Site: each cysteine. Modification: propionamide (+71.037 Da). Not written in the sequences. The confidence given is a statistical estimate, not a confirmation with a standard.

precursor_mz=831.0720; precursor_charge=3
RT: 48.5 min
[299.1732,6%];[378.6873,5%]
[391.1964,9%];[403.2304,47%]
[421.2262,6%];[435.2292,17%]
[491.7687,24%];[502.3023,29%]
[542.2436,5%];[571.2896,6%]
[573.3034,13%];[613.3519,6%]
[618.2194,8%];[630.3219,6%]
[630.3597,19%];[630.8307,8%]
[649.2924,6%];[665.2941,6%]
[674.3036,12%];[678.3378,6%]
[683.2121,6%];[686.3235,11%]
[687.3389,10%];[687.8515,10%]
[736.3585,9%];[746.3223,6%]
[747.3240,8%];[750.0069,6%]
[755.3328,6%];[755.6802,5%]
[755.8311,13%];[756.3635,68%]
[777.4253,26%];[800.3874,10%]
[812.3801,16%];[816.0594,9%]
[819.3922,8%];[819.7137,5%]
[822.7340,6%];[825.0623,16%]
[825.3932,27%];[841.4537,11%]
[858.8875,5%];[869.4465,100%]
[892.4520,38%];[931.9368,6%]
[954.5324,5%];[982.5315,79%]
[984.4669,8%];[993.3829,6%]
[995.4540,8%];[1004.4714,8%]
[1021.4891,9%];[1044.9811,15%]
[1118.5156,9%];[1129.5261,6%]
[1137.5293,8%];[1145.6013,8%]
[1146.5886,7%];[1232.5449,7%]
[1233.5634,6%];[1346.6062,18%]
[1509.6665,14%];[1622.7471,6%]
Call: TSRPENAIIYNNN[-17.0265]EDFQVGQAK 80%; TSRPENAIIYNN[-17.0265]NEDFQVGQAK 5%; other 15%
Organism: Homo sapiens
Observed mass: 2490.194 Da
What each peak is (best match): 299.1732 internal NAI | 378.6873 b7²⁺ | 391.1964 internal IYN | 403.2304 y4 | 435.2292 b8²⁺ | 491.7687 b9²⁺ | 502.3023 y5 | 571.2896 b5 | 573.3034 b10²⁺ | 630.3219 b11²⁺ | 630.3597 y6 | 665.2941 y12-NH3²⁺ | 678.3378 b12-H2O²⁺ | 687.3389 b12²⁺ | 746.3223 y13-H2O²⁺ | 755.3328 y13²⁺ | 756.3635 b7 | 777.4253 y7 | 800.3874 b14²⁺ | 825.0623 parent-H2O³⁺ | 825.3932 parent-NH3³⁺ | 841.4537 a8 | 869.4465 b8 | 892.4520 y8 | 954.5324 a9 | 982.5315 b9 | 995.4540 b17²⁺ | 1004.4714 y9-NH3 | 1021.4891 y9 | 1044.9811 b18²⁺ | 1118.5156 y10 | 1137.5293 b20²⁺ | 1145.6013 b10 | 1232.5449 y11 | 1346.6062 y12 | 1509.6665 y13 | 1622.7471 y14

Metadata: The sample comes from Homo sapiens. Recorded for this sample: material: cerebral cortex; clinical group: chronic traumatic encephalopathy; extract: sarkosyl-insoluble fraction. Peptides were produced with trypsin as the protease. For these measurements the instrument was timsTOF Pro.